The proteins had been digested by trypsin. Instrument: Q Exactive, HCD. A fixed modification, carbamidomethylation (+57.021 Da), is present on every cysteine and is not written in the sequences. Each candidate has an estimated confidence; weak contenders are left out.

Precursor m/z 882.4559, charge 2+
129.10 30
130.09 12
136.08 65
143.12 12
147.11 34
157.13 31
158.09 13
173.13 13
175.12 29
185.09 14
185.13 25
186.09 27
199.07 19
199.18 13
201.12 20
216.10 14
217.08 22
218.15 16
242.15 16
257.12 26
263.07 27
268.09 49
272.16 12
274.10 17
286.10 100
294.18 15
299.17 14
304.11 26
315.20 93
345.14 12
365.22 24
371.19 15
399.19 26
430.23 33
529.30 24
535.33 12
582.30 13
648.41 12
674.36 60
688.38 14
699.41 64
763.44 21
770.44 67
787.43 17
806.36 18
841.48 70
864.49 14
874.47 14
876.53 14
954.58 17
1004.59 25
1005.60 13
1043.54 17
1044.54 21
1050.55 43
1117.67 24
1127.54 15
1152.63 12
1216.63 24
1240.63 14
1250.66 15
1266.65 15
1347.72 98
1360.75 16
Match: NAAM(ox)NEIQIDLGIAFK
Assignment confidence: 99%
Alternative assignments: -
Formula: C77H126N20O25S
Theoretical neutral mass: 1762.8924 Da
Bonds covered: 12 of 15
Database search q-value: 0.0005
Order not shown by the fragments: N1-A2, N5-E6, G12-I13
Fragment annotation: 129.10 -> y1-H2O | 130.09 -> y1-NH3 | 147.11 -> y1 | 158.09 -> a2 | 186.09 -> b2 | 257.12 -> b3 | 294.18 -> y2 | 365.22 -> y3 | 535.33 -> y5 | 648.41 -> y6 | 763.44 -> y7 | 876.53 -> y8 | 1004.59 -> y9 | 1117.67 -> y10 | 1360.75 -> y12